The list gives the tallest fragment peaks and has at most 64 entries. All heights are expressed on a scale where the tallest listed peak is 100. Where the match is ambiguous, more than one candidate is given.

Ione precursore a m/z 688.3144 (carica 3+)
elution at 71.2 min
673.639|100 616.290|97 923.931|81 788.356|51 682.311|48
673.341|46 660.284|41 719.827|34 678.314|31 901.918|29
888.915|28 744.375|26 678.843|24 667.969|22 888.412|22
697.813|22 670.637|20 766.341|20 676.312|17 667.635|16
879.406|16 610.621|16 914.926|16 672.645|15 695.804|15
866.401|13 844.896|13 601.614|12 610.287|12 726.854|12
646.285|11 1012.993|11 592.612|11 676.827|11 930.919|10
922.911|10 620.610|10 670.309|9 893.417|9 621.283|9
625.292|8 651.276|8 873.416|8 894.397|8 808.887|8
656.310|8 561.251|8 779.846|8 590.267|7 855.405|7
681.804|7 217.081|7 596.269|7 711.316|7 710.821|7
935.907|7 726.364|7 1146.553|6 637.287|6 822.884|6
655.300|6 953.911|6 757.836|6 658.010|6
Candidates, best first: {"SEASLHPVLMSEAPWNTR and a calcium ion in place of two protons (+37.947 Da), position not fixed by the fragments": "possible"}
Measured neutral mass: 2061.921 Da
Marked peaks:
673.341 y5
744.375 y6
719.827 y12^2
788.356 y13^2
844.896 y14^2
888.412 y15^2
592.612 y15^3
923.931 y16^2
616.290 y16^3
217.081 b2
625.292 b6
660.284 b12^2
695.804 b13^2
894.397 b16^2
656.310 y5-NH3
726.364 y6-H2O
710.821 y12-H2O^2
711.316 y12-NH3^2
779.846 y13-NH3^2
879.406 y15-H2O^2
914.926 y16-H2O^2
651.276 b12-H2O^2
935.907 b17-H2O^2
682.311 prec-H2O^3
888.915 y15^2 iso1

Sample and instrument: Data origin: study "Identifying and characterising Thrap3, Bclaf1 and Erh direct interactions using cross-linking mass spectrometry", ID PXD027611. Sample: Mus musculus. Recorded for this sample: strain: mouse embryonic stem cells; material: nuclear extract; treatment: DSSO cross-linking; extract: anti-ARID1A immunoprecipitation, high-pH reversed-phase fractionated. Proteolysis: trypsin. Fragment spectra were generated by CID and measured on Orbitrap Fusion Lumos.